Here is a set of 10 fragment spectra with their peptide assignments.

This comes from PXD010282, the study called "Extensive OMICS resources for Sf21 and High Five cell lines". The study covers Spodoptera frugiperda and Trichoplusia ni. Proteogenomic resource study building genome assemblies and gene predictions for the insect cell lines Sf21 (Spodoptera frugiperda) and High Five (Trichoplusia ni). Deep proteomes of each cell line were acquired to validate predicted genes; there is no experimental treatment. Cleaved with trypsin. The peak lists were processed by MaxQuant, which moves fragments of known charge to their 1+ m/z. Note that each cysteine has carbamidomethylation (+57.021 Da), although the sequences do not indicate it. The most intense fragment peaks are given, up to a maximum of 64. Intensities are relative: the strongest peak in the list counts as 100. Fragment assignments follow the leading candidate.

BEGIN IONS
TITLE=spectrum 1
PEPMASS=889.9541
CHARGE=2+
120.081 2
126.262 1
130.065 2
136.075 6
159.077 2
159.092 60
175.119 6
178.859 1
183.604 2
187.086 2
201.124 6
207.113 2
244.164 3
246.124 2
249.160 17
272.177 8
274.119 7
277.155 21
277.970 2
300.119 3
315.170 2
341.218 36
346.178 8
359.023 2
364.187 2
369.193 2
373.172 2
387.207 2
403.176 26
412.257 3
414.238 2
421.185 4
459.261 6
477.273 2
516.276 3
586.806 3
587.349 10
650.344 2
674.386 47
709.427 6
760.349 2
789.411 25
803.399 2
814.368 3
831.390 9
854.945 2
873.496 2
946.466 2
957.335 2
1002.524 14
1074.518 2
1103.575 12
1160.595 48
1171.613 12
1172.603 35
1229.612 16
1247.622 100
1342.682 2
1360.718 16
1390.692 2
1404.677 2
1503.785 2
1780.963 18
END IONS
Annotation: 244.164 = y2; 341.218 = y3; 412.257 = y4; 709.427 = y7; 1171.613 = y11; 277.155 = b2; 477.273 = b4; 459.261 = b4-H2O; 249.160 = a2; 136.075 = imm. Y
Match: LYVTMPSDYPSLAPPK, fairly high, 90%
Modifications: none
Precursor error: -1.4 ppm
Source protein: Protein IMPACT-like (LOC113499157, A0A7E5W4Y7)
Order not shown by the fragments: L1-Y2, V3-T4, P6-Y9, P10-L12, P15-K16

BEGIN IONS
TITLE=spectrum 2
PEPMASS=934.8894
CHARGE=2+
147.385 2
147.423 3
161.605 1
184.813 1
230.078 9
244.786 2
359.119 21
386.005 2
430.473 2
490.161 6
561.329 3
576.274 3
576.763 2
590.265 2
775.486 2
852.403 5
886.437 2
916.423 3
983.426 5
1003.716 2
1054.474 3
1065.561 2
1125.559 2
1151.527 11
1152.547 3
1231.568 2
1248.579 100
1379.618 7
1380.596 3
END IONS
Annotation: 852.403 = y7; 983.426 = y8; 1054.474 = y9; 1151.527 = y10; 576.274 = y10^2; 1248.579 = y11; 1379.618 = y12; 230.078 = b2; 359.119 = b3; 490.161 = b4
Match: NDEMMPPAMSNNYQAR, high, 99%
Modifications: none
Precursor error: -0.5 ppm
Source protein: Pre-mRNA 3'-end-processing factor FIP1 (LOC113492887, A0A7E5VDM3)
Order not shown by the fragments: N1-D2, S10-R16

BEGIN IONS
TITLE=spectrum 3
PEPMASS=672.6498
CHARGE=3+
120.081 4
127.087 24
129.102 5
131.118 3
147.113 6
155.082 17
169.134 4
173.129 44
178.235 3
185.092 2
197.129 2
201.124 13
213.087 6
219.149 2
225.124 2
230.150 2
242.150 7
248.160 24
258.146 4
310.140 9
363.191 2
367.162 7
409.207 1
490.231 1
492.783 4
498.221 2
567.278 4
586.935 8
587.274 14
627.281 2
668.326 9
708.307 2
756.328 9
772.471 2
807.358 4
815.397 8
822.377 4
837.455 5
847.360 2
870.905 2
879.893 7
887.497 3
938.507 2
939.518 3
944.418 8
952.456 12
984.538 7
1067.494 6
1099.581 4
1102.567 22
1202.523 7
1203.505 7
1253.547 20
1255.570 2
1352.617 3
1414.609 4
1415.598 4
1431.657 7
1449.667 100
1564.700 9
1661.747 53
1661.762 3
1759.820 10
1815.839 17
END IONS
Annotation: 147.113 = y1; 248.160 = y2; 363.191 = y3; 668.326 = y6; 815.397 = y7; 952.456 = y8; 1067.494 = y9; 1253.547 = y11; 627.281 = y11^2; 1352.617 = y12; 1564.700 = y14; 1661.747 = y15; 586.935 = y16^3; 1815.839 = y17; 201.124 = b2; 258.146 = b3; 567.278 = b6; 1449.667 = b14; 129.102 = y1-H2O; 822.377 = y15-H2O^2; 870.905 = y16-H2O^2; 1431.657 = b14-H2O; 173.129 = a2; 230.150 = a3; 127.087 = GP-CO internal; 155.082 = GP internal; 169.134 = PV-CO internal; 185.092 = PD-CO internal; 197.129 = PV internal; 213.087 = PD internal; 310.140 = PPD internal; 367.162 = GPPD internal; 409.207 = PDPV internal; 498.221 = PVGED internal; 120.081 = imm. F; 587.274 = y16^3+i
Match: SLGPPDPVGEDHFTGFDTK, high, 99%
Modifications: none
Precursor error: +0.2 ppm
Order not shown by the fragments: S1-L2, G9-E10, G15-F16

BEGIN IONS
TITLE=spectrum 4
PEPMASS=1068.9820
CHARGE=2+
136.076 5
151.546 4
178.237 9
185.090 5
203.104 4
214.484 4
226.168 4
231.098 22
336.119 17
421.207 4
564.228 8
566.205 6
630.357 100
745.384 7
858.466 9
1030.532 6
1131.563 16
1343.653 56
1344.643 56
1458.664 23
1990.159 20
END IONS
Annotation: 630.357 = y6; 745.384 = y7; 858.466 = y8; 1030.532 = y10; 1131.563 = y11; 1343.653 = y13; 1458.664 = y14; 231.098 = b2; 566.205 = b5; 203.104 = a2; 336.119 = YGD internal; 136.076 = imm. Y
Match: TEYGDIDPDTGDIDPSTAVR, fairly high, 90%
Modifications: none
Precursor error: -0.0 ppm
Order not shown by the fragments: T1-E2, Y3-D5, P8-D9, G11-D12, P15-R20

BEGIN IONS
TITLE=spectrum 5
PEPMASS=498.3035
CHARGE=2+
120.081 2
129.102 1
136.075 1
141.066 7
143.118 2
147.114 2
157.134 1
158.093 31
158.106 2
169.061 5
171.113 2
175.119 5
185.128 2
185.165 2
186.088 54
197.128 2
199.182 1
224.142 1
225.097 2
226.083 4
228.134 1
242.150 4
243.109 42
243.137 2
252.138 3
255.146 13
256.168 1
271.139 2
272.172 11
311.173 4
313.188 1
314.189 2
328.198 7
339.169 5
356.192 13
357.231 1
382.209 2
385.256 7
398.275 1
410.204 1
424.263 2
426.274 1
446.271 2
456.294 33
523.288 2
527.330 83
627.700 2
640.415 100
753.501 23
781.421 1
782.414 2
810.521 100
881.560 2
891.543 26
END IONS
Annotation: 175.119 = y1; 272.172 = y2; 385.256 = y3; 456.294 = y4; 527.330 = y5; 640.415 = y6; 753.501 = y7; 810.521 = y8; 881.560 = y9; 186.088 = b2; 243.109 = b3; 356.192 = b4; 255.146 = y2-NH3; 169.061 = b2-NH3; 225.097 = b3-H2O; 226.083 = b3-NH3; 339.169 = b4-NH3; 523.288 = b6-NH3; 158.093 = a2; 328.198 = a4; 143.118 = GL-CO internal; 157.134 = LA-CO internal; 171.113 = GL internal; 185.128 = LA internal; 242.150 = AGL internal; 256.168 = LAA internal
Match: NAGLLAALPR, high, 99%
Modifications: none
Precursor error: +0.1 ppm
Source protein: Nodal modulator 3 (LOC113501382, A0A7E5WC73)
Order not shown by the fragments: none

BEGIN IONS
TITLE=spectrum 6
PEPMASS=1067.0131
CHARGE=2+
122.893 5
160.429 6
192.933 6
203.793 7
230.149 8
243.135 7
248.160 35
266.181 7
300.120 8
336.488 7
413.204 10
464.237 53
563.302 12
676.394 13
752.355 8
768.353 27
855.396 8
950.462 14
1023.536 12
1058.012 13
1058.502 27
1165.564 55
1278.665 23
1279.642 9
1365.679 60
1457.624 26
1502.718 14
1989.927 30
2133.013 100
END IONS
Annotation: 248.160 = y2; 464.237 = y4; 563.302 = y5; 676.394 = y6; 1165.564 = y11; 1278.665 = y12; 1365.679 = y13; 1502.718 = y14; 768.353 = b7; 855.396 = b8; 1457.624 = b14; 230.149 = y2-H2O; 300.120 = b3-H2O; 413.204 = b4-H2O; 950.462 = b9-H2O; 1058.012 = prec-H2O^2; 1058.502 = prec-NH3^2; 243.135 = LE internal
Match: ETSLEAHSISEASDIVSETK, fairly high, 90%
Modifications: none
Precursor error: -0.2 ppm
Source protein: Nesprin-1-like isoform X1 (LOC113497210, A0A7E5VVT2)
Order not shown by the fragments: E1-A6, S10-D14, S17-E18, T19-K20

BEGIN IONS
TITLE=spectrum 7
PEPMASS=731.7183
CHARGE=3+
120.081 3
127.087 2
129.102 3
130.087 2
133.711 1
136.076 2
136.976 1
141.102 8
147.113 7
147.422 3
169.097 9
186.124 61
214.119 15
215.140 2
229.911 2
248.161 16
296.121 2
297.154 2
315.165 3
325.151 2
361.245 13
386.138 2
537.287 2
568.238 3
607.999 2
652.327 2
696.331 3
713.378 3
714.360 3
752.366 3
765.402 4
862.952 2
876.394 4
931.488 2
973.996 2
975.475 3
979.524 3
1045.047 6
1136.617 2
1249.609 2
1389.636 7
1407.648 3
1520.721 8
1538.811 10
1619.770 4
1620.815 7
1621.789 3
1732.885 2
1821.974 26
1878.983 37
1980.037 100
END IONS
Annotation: 147.113 = y1; 248.161 = y2; 361.245 = y3; 1538.811 = y13; 862.952 = y15^2; 1821.974 = y16; 1878.983 = y17; 1980.037 = y18; 214.119 = b2; 315.165 = b3; 129.102 = y1-H2O; 130.087 = y1-NH3; 931.488 = y17-NH3^2; 297.154 = b3-H2O; 186.124 = a2; 215.140 = LT internal; 136.076 = imm. Y
Match: NVTGPSVISDRDYESLVLTK, fairly high, 90%
Modifications: none
Precursor error: +0.3 ppm
Source protein: DnaJ homolog subfamily C member 17 (LOC113495546, A0A7E5VP39)
Order not shown by the fragments: N1-V2, S6-V7, I8-V17

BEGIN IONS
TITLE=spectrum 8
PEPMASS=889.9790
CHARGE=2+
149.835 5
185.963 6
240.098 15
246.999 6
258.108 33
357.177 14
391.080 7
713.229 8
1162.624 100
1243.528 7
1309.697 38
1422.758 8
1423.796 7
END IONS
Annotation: 1162.624 = y10; 1309.697 = y11; 258.108 = b2; 357.177 = b3; 240.098 = b2-H2O
Match: EQVIFPLIFTGMLDR, fairly high, 90%
Modifications: none
Precursor error: -0.1 ppm
Source protein: Small ribosomal subunit protein uS9m (LOC113495099, A0A7E5VMG1)
Order not shown by the fragments: E1-Q2, P6-R15

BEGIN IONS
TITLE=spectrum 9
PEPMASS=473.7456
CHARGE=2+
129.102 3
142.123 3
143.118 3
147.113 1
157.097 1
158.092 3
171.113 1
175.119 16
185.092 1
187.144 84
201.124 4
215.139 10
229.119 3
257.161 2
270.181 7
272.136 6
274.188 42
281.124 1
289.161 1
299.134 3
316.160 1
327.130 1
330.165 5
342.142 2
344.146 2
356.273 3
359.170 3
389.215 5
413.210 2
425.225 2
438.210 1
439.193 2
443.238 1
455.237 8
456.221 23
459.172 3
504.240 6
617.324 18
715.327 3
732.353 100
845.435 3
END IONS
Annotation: 175.119 = y1; 274.188 = y2; 389.215 = y3; 504.240 = y4; 617.324 = y5; 732.353 = y6; 845.435 = y7; 215.139 = b2; 330.165 = b3; 158.092 = y1-NH3; 257.161 = y2-NH3; 715.327 = y6-NH3; 187.144 = a2; 201.124 = ID-CO internal; 229.119 = ID internal; 344.146 = DLD internal; 459.172 = DLDD internal
Match: TIDLDDVR, high, 99%
Modifications: none
Precursor error: -0.1 ppm
Order not shown by the fragments: none

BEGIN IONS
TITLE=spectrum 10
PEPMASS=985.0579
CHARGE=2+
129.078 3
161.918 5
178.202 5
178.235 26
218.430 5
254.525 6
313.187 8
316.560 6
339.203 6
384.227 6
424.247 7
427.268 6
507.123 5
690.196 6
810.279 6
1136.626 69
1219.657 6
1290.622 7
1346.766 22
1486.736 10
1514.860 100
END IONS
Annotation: 1136.626 = y11; 1346.766 = y13; 1514.860 = y15; 313.187 = b4; 384.227 = b5
Match: GLAAAAPAPLPPGACLLPVGR, fairly high, 90%
Modifications: only the fixed ones
Precursor error: +1.7 ppm
Source protein: Tuberin (LOC113508080, A0A7E5X383)
Order not shown by the fragments: G1-A4, P7-A8, P9-L10, P11-R21